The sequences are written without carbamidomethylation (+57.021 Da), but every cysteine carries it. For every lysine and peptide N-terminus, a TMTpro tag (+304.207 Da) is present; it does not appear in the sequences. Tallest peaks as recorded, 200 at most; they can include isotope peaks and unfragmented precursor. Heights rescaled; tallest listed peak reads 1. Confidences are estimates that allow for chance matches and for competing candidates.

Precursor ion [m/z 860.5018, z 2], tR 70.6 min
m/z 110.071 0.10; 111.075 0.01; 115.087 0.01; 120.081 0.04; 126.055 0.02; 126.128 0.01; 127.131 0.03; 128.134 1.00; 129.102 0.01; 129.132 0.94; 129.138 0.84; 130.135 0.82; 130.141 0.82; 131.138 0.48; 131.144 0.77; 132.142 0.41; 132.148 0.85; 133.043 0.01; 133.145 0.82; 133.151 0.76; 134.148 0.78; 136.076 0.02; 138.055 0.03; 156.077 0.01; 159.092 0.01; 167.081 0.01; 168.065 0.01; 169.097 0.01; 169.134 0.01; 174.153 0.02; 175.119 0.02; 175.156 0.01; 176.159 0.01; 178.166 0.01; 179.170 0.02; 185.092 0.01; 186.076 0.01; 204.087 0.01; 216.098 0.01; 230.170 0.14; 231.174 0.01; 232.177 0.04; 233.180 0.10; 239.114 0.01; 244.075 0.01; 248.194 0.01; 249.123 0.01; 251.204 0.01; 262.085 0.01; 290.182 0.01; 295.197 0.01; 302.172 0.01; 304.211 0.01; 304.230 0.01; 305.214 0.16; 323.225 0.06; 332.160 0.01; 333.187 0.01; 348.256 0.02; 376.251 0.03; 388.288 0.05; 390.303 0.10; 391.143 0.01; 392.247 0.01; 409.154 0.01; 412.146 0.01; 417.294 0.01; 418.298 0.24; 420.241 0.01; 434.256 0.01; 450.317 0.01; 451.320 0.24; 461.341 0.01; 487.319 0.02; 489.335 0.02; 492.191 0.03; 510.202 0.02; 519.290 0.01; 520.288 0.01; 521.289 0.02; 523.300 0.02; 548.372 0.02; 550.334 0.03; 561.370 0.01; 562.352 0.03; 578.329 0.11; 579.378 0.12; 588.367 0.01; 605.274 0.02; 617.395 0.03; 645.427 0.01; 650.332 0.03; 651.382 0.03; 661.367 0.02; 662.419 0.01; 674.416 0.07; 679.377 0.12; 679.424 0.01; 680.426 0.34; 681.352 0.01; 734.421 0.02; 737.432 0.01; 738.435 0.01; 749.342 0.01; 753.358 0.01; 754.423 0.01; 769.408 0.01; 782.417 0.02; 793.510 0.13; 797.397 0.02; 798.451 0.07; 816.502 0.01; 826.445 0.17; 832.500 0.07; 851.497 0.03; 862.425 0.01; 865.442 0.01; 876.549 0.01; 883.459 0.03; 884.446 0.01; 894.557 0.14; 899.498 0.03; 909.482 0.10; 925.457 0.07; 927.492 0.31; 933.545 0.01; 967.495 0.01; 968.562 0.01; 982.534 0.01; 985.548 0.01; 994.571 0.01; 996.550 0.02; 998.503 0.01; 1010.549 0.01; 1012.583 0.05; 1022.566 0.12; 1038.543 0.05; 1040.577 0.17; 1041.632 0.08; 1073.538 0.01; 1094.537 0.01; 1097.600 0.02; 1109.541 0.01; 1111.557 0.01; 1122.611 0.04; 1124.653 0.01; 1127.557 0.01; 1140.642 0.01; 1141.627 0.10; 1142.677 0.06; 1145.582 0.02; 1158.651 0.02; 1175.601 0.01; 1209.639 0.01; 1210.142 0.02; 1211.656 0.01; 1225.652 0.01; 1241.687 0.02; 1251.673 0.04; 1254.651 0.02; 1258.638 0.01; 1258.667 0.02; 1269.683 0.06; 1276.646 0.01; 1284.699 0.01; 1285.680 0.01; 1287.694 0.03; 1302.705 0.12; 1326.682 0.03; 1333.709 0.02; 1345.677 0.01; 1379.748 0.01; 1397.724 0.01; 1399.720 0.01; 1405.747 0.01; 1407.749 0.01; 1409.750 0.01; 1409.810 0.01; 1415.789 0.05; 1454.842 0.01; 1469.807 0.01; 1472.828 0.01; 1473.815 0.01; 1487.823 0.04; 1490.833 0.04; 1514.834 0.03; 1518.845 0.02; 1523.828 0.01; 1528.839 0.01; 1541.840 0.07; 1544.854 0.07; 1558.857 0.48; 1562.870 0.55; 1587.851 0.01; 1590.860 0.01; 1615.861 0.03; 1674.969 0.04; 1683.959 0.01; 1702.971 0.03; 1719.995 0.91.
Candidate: LCTFTITQK, 0.99
PTMs: only the fixed ones | Mass error: +0.2 ppm | Matched intensity: 79% | Measured neutral mass: 1718.989 Da | Stretches of unproven order: none
Assigned peaks: 120.08 = imm. F | 126.13 = tag reporter | 127.13 = tag reporter | 128.13 = tag reporter | 129.13 = tag reporter | 129.14 = tag reporter | 130.14 = tag reporter | 130.14 = tag reporter | 131.14 = tag reporter | 131.14 = tag reporter | 132.14 = tag reporter | 132.15 = tag reporter | 133.04 = imm. C(cam) | 133.15 = tag reporter | 133.15 = tag reporter | 134.15 = tag reporter | 244.08 = internal CT-H2O | 249.12 = internal TF | 262.09 = internal CT | 305.21 = intact tag | 390.30 = a1 | 391.14 = internal CTF-H2O | 409.15 = internal CTF | 418.30 = b1 | 451.32 = y1 | 510.20 = internal CTFT | 550.33 = a2 | 561.37 = y2-H2O | 562.35 = y2-NH3 | 578.33 = b2 | 579.38 = y2 | 651.38 = a3 | 661.37 = b3-H2O | 662.42 = y3-H2O | 679.38 = b3 | 680.43 = y3 | 793.51 = y4 | 798.45 = a4 | 826.45 = b4 | 851.50 = precursor-H2O^2 | 876.55 = y5-H2O | 894.56 = y5 | 899.50 = a5 | 909.48 = b5-H2O | 927.49 = b5 | 1012.58 = a6 | 1022.57 = b6-H2O | 1040.58 = b6 | 1041.63 = y6 | 1124.65 = y7-H2O | 1141.63 = b7 | 1142.68 = y7 | 1241.69 = a8 | 1251.67 = b8-H2O | 1269.68 = b8 | 1284.70 = y8-H2O | 1285.68 = y8-NH3 | 1302.71 = y8 | 1720.00 = precursor

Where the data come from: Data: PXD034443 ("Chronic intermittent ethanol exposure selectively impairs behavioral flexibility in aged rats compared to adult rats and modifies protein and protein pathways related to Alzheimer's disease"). The sample was sourced from Rattus norvegicus. Recorded for this sample: material: hippocampus; time: aged (70 weeks old at start); tmt mix: ethanol gavage and water gavage rats; fraction: 20. Protein digestion was performed with trypsin. The mass spectrometer was Q Exactive HF.